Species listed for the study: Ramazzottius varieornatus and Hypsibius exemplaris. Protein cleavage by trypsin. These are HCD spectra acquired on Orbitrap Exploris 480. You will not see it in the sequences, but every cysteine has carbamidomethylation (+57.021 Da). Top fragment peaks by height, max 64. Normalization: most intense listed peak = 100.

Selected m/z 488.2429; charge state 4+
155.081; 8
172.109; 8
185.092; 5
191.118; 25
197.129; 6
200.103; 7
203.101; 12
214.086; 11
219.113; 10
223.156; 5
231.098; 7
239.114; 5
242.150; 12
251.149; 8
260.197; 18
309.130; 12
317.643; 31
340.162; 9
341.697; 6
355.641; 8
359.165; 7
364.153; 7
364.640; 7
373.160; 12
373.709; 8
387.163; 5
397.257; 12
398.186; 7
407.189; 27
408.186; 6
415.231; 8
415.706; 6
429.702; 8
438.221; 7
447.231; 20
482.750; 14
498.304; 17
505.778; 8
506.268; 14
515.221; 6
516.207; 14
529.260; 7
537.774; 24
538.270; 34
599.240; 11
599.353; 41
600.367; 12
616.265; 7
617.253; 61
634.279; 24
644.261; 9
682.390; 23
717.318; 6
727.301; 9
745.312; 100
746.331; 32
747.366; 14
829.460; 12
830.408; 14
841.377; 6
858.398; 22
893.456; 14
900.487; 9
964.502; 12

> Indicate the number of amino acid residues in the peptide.
Residue count: 16.

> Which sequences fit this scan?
{"TERDDQLQAFM[Oxidation]TTHIK": "90%"}

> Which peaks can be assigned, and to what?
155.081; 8 n/a
172.109; 8 int QA-CO
185.092; 5 n/a
191.118; 25 int AF-CO
197.129; 6 n/a
200.103; 7 int QA
203.101; 12 a2
214.086; 11 n/a
219.113; 10 int AF
223.156; 5 int HI-CO
231.098; 7 b2
239.114; 5 int TH
242.150; 12 int QL
251.149; 8 int HI
260.197; 18 y2
309.130; 12 b5++
317.643; 31 n/a
340.162; 9 int TTH
341.697; 6 n/a
355.641; 8 n/a
359.165; 7 n/a
364.153; 7 b6-H2O++
364.640; 7 n/a
373.160; 12 b6++
373.709; 8 n/a
387.163; 5 int RDD
397.257; 12 y3
398.186; 7 n/a
407.189; 27 n/a
408.186; 6 n/a
415.231; 8 y7-CH4SO++
415.706; 6 n/a
429.702; 8 b7++
438.221; 7 n/a
447.231; 20 y7++
482.750; 14 y8++
498.304; 17 y4
505.778; 8 n/a
506.268; 14 n/a
515.221; 6 int RDDQ
516.207; 14 int ERDD
529.260; 7 n/a
537.774; 24 y9-H2O++
538.270; 34 y9-NH3++
599.240; 11 b5-H2O
599.353; 41 y5
600.367; 12 n/a
616.265; 7 n/a
617.253; 61 b5
634.279; 24 n/a
644.261; 9 n/a
682.390; 23 y6-CH4SO
717.318; 6 a6
727.301; 9 b6-H2O
745.312; 100 b6
746.331; 32 n/a
747.366; 14 n/a
829.460; 12 y7-CH4SO
830.408; 14 a7
841.377; 6 b7-NH3
858.398; 22 b7
893.456; 14 y7
900.487; 9 n/a
964.502; 12 y8